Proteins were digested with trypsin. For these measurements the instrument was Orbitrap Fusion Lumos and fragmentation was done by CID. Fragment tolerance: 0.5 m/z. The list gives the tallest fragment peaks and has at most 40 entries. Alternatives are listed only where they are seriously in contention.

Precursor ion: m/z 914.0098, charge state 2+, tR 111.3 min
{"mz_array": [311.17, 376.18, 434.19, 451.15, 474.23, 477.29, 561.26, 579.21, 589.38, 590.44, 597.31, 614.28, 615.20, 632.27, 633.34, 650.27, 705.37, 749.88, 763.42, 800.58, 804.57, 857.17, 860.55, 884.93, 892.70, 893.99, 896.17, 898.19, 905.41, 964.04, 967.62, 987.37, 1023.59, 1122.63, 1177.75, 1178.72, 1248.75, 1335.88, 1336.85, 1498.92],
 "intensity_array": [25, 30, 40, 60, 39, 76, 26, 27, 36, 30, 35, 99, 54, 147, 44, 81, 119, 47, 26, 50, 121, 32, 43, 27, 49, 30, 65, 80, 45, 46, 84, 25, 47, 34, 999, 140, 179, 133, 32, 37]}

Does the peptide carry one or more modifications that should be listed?
The answer is yes: a TMT 6/10/11-plex tag on K14.

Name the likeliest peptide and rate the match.
1. NLTYSAPLYVDITK(+229.16) [almost certain]

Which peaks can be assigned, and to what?
ion	m/z
y1	376.18
y2	477.29
y3	590.44
y4	705.37
y5	804.57
y6	967.62
y8	1177.75
y8^2	589.38
y9	1248.75
y10	1335.88
y11	1498.92
y11^2	749.88
y12^2	800.58
y13^2	857.17
b5	579.21
b6	650.27
b8	860.55
b9	1023.59
b10	1122.63
b3-18	311.17
b4-18	474.23
b5-18	561.26
b6-18	632.27
y8 M+1	1178.72
y10 M+1	1336.85

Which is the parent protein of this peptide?
DNA-directed RNA polymerase II subunit RPB2 (POLR2B, P30876), residues 117 to 130.

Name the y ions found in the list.
y1, y2, y3, y4, y5, y6, y8, y9, y10, y11, y12 and y13.

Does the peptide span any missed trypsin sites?
Zero missed sites.

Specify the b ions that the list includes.
b5, b6, b8, b9 and b10.